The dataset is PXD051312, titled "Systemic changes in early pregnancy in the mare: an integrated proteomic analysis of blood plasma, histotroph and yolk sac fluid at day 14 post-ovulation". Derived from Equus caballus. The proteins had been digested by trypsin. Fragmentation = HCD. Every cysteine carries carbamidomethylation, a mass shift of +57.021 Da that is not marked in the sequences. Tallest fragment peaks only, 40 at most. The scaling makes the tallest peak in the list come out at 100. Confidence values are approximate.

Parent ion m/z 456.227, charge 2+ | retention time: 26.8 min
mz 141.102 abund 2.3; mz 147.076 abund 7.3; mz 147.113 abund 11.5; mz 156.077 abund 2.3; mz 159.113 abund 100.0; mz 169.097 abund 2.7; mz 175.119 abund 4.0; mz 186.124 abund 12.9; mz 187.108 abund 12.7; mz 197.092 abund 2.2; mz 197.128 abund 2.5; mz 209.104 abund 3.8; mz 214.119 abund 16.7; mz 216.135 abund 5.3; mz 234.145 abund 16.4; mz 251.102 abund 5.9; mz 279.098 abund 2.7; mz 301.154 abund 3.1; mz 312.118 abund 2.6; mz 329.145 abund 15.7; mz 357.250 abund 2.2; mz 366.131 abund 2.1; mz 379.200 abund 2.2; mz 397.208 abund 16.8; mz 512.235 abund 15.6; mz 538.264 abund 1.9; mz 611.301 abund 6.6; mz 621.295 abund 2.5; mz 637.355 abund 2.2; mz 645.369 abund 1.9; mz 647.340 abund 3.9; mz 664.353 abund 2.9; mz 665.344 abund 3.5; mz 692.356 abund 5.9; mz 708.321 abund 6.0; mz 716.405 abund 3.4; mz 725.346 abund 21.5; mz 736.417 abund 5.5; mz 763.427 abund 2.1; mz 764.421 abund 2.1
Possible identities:
* SVNVDYSK - 99%
Molecular formula: C39H62N10O15 | Calculated mass: 910.4396 Da | Intensity explained: 80% | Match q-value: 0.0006 | Specificity: one end was not made by the enzyme | Stretches of unproven order: S1-V2
Fragment ions: {"y1": 147.113, "a2": 159.113, "b2-H2O": 169.097, "internal VN-CO": 186.124, "b2": 187.108, "internal VN": 214.119, "y2-H2O": 216.135, "y2": 234.145, "internal YS": 251.102, "internal DY": 279.098, "b3": 301.154, "internal NVD": 329.145, "internal DYS": 366.131, "y3-H2O": 379.200, "y3": 397.208, "y4": 512.235, "y5": 611.301, "y6-NH3": 708.321, "y6": 725.346}